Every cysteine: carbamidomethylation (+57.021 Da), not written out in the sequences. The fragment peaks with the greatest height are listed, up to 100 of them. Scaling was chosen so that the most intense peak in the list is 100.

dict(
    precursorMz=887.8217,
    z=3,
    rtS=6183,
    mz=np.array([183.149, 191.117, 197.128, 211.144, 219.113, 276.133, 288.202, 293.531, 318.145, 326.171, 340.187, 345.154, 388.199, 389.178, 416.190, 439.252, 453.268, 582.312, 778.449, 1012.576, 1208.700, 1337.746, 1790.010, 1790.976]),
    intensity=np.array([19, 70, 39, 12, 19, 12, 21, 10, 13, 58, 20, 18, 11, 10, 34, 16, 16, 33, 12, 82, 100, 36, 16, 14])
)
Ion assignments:
288.202: y2
1012.576: y9
1208.700: y11
1337.746: y12
1790.010: y16
219.113: b2
276.133: b3
345.154: b4-H2O
416.190: b5-H2O
191.117: a2
183.149: internal PI-CO
197.128: internal PV
211.144: internal PI
326.171: internal PID
340.187: internal PLE
439.252: internal PIDL
453.268: internal LPLE
582.312: internal PLELE
Hits: {"AFGSAPIDLPLELEPVPGAEKLELR": "strong, 90%"}
Modifications: none | Chemical formula: C122H197N29O37 | Intensity explained: 90% | Bond coverage: 7 of 24 | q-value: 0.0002 | Observed mass: 2660.443 Da | Residues the ladder does not order: A1-F2, S4-L9, P10-L13, P15-V16, P17-E23, L24-R25

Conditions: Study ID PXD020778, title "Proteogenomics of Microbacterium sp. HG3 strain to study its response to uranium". The origin of the sample is Microbacterium sp. Experimental condition: strain: HG3. Digestion: trypsin. Instrument used: Q Exactive HF.